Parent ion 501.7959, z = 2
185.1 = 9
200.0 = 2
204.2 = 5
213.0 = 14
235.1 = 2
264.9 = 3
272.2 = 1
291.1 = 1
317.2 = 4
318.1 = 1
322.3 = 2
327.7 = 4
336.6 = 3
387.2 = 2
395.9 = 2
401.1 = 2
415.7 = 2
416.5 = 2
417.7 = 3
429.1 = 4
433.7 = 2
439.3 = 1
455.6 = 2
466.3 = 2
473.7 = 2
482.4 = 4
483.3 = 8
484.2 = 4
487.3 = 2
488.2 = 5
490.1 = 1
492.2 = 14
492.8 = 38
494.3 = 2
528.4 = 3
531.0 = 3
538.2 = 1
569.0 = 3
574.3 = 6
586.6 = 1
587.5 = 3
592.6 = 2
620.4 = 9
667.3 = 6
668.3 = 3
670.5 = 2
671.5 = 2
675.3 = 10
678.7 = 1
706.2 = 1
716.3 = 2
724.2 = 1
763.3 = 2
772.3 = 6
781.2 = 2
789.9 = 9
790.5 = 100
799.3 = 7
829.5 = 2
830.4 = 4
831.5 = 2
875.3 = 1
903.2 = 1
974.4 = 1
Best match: VIDTASVLGK (99%)
Monoisotopic mass: 1001.5757 Da
Bond coverage: 5 of 9
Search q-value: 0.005
Neutral mass: 1001.577 Da
Fragment ions: 185.1: a2, 204.2: y2, 213.0: b2, 317.2: y3, 429.1: b4, 482.4: b5-H2O, 492.8: prec-H2O^2+, 574.3: y6, 675.3: y7, 790.5: y8, 799.3: b8

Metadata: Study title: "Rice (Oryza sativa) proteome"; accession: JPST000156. Origin (species): Oryza sativa. Enzyme used for proteolysis: trypsin. MS2 spectra: CID, acquired on LTQ Orbitrap. Low-resolution MS/MS; allow 0.5 m/z on fragment masses.